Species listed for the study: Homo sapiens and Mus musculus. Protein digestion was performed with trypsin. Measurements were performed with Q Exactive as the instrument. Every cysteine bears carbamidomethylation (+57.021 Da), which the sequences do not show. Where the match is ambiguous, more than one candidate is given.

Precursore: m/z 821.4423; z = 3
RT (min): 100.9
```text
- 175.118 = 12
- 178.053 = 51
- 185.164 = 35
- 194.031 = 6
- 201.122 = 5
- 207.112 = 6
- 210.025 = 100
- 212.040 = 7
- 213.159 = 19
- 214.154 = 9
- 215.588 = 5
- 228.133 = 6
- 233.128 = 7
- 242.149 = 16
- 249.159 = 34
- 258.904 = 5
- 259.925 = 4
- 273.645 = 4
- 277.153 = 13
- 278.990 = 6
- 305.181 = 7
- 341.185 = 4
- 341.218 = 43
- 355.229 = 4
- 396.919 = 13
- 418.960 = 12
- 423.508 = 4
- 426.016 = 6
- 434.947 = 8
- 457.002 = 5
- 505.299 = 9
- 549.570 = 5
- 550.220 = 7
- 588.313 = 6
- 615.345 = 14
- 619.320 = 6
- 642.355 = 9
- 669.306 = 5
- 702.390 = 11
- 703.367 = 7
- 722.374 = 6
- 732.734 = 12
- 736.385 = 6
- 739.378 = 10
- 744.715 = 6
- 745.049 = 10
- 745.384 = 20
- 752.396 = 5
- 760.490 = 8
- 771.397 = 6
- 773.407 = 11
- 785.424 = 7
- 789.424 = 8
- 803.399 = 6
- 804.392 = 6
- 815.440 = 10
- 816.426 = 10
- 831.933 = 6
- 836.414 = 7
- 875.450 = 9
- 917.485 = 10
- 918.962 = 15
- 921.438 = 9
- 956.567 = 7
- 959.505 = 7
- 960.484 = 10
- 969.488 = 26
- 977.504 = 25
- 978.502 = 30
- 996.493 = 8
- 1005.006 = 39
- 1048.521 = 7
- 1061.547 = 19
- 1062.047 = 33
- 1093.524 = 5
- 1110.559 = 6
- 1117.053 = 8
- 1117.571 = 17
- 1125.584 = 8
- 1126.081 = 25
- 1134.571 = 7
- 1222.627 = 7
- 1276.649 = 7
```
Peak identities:
ion	m/z
a(2)+	185.16
b(2)+	213.16
y(3)+	305.18
b(3)+	341.22
y(5)+	505.30
y(6)+	642.36
y(7)+	789.42
parent-H2O+++	815.44
y(15)++	831.93
y(16)++	875.45
y(8)+	917.49
y(17)++	918.96
y(18)-H2O++	960.48
y(18)++	969.49
y(19)-NH3++	996.49
y(19)++	1005.01
y(9)+	1048.52
y(20)++	1061.55
y(20)++ 13C	1062.05
y(21)++	1125.58
Matches:
1. VIQIATSSSTAKNLMQFHTVGTK (prob. 99%)
Modified residues: none
Theoretical neutral mass: 2461.2999 Da
Intensity explained: 32%
Cleavages seen: 13 of 22
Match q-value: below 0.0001
Residues whose order the peaks leave open: V1-I2, S9-L14, T19-V20, G21-K23